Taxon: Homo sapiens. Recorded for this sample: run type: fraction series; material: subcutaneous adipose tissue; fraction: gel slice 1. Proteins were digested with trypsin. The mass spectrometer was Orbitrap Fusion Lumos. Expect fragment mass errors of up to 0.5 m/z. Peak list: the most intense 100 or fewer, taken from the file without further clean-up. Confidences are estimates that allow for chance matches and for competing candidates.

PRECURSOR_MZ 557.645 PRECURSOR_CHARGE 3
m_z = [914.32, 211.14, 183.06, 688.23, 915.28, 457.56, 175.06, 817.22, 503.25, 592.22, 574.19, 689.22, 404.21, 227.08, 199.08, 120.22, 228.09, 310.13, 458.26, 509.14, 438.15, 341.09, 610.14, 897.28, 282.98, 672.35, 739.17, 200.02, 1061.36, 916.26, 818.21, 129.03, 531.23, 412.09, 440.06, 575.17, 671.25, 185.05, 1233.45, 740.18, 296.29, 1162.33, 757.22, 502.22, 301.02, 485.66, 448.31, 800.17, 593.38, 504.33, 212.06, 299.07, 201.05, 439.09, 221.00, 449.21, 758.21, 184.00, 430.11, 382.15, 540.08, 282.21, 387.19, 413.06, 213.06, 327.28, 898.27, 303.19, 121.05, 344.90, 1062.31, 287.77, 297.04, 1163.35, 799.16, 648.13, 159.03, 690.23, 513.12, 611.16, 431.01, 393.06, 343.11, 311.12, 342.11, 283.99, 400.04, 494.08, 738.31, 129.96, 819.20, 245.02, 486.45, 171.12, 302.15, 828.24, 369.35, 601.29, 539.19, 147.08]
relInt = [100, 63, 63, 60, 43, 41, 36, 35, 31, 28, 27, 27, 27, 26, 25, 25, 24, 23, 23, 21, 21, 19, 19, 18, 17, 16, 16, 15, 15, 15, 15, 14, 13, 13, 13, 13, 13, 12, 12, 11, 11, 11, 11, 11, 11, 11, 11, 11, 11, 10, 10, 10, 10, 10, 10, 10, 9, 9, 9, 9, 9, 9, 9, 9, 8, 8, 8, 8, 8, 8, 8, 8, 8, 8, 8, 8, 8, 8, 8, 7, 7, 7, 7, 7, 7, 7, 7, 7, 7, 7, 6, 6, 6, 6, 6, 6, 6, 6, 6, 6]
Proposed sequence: PLVQATFPENAVTKR (confidence 0.99)
Modifications: none
Chemical formula: C75H123N21O22
Calculated mass: 1669.9152 Da
Bonds covered: 13 of 14
Source protein: Ankyrin-1 (ANK1, P16157)
Position in protein: 1089-1103
Taxon: Homo sapiens
Measured neutral mass: 1669.913 Da
Residues the ladder does not order: P1-L2
Marked peaks: 175.06 [y1]; 183.06 [a2]; 211.14 [b2]; 287.77 [y5^2]; 303.19 [y2]; 310.13 [b3]; 404.21 [y3]; 412.09 [y11^3]; 438.15 [b4]; 457.56 [y8^2]; 503.25 [y4]; 504.33 [y4 13C]; 509.14 [b5]; 531.23 [y9^2]; 574.19 [y5]; 575.17 [y5 13C]; 592.22 [b6-H2O]; 593.38 [b6-H2O 13C]; 610.14 [b6]; 611.16 [b6 13C]; 671.25 [y6-NH3]; 688.23 [y6]; 689.22 [y6 13C]; 757.22 [b7]; 817.22 [y7]; 818.21 [y7 13C]; 914.32 [y8]; 915.28 [y8 13C]; 1061.36 [y9]; 1062.31 [y9 13C]; 1162.33 [y10]; 1163.35 [y10 13C]; 1233.45 [y11]